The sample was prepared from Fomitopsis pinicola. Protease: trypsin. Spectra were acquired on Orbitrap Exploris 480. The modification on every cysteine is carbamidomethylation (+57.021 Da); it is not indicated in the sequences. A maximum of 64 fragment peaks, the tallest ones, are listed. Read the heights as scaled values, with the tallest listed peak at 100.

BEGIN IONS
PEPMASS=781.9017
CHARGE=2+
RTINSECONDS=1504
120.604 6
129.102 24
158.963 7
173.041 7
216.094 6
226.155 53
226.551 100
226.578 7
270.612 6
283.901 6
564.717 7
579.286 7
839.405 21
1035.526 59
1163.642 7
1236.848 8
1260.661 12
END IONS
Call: SGASPKPVPYPYGSR
Confidence: 90%
Precursor error: -0.0 ppm | Cleavages seen: 6 of 14 | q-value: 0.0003 | Protein match: Glucose-6-phosphate 1-dehydrogenase (FOMPIDRAFT_1025831, S8F9M8)
Fragment matches: b3 216.094, y5 579.286, y7 839.405, y9 1035.526, y10 1163.642, y11 1260.661